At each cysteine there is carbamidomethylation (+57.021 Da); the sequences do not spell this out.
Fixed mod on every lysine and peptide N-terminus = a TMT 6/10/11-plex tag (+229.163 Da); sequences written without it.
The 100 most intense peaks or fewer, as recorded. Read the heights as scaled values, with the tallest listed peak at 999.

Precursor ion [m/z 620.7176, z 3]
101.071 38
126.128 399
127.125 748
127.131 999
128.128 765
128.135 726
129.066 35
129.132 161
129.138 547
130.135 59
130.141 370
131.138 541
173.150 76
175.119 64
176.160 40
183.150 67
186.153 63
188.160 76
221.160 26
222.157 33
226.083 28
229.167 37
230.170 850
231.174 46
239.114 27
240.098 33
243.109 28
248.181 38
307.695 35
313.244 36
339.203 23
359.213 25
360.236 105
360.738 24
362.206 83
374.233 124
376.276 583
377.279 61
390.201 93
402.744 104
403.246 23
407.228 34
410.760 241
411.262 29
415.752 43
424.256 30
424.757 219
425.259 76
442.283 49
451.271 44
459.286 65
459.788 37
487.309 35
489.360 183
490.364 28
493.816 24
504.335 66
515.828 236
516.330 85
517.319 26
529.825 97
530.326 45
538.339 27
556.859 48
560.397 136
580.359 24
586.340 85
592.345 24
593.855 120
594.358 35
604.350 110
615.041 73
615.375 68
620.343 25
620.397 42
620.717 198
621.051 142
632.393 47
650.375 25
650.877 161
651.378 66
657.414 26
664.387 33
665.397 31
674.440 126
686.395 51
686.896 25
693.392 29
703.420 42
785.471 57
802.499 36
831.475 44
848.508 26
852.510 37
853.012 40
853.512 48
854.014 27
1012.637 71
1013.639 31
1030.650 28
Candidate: CKTPIQNALK
How sure: 99%
Modifications: only the fixed ones; Calculated mass: 1859.1271 Da; Error: +2.1 ppm; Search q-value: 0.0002; From protein: Chaperone protein dnaK (dnaK, Q4G366); Protein's organism: Emiliania huxleyi
Fragment annotation: 376.276: y1 | 489.360: y2 | 560.397: y3 | 674.440: y4 | 802.499: y5 | 1012.637: y7 | 390.201: b1 | 374.233: b2++ | 848.508: b3 | 424.757: b3++ | 529.825: b5++ | 593.855: b6++ | 650.877: b7++ | 686.395: b8++ | 657.414: y4-NH3 | 785.471: y5-NH3 | 831.475: b3-NH3 | 415.752: b3-H2O++ | 362.206: a1 | 615.041: precursor-NH3+++ | 620.717: precursor+++ | 339.203: internal PIQ | 101.071: immonium Q | 230.170: tag ion | 126.128: reporter | 127.125: reporter | 127.131: reporter | 128.128: reporter | 128.135: reporter | 129.132: reporter | 129.138: reporter | 130.135: reporter | 130.141: reporter | 131.138: reporter | 231.174: tag ion isotope | 377.279: y1 isotope | 425.259: b3++ isotope | 490.364: y2 isotope | 530.326: b5++ isotope | 594.358: b6++ isotope | 615.375: precursor-NH3+++ isotope | 621.051: precursor+++ isotope | 651.378: b7++ isotope | 686.896: b8++ isotope | 1013.639: y7 isotope
Likely interfering peptide: VTSSVQLSAQQQK (3+), giving 504.335: y2 | 517.319: b3 | 604.350: b4 | 632.393: y3 | 703.420: b5

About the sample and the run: Sample source (organism): Emiliania huxleyi. Cells sonicated in SDS buffer, FASP/on-filter tryptic digest, TMT labelling, C18 desalting; nanoLC (EASY-nLC 1000, C18, 4 h gradient) on Q Exactive HF. Cleaved with trypsin. Acquired on Q Exactive HF with HCD.